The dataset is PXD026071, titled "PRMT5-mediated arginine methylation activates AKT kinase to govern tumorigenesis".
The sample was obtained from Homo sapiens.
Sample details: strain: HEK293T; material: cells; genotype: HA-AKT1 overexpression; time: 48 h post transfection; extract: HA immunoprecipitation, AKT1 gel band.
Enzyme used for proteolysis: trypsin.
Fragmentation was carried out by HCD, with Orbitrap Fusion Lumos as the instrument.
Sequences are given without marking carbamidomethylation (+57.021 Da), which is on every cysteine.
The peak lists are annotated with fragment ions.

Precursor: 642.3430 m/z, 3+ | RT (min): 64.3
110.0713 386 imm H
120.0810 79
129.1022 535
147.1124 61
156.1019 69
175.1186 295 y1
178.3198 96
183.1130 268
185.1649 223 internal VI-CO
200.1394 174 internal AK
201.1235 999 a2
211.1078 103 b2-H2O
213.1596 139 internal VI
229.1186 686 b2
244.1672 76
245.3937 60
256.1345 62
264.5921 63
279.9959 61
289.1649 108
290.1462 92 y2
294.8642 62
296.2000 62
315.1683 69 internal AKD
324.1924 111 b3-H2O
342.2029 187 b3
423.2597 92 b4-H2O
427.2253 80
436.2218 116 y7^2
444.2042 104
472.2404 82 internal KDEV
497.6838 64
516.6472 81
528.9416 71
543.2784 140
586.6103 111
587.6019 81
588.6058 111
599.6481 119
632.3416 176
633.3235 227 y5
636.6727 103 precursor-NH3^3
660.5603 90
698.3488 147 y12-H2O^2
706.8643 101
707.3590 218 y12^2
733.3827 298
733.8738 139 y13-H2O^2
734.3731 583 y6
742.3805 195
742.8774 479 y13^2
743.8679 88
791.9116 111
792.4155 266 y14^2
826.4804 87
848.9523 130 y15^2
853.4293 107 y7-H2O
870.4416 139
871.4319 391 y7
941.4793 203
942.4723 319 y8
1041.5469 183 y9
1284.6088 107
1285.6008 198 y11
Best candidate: EVIVAKDEVAHTLTEN[Deamidated]R, fairly high, 90%
Modified residues: deamidation on N16
Formula: C82H137N23O30
Calculated monoisotopic mass: 1923.9902 Da
Precursor error: +8.8 ppm
Bond coverage: 12 of 16
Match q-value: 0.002
Protein match: RAC-alpha serine/threonine-protein kinase (AKT1, P31749)
Protein positions: 184-200
Observed mass: 1924.007 Da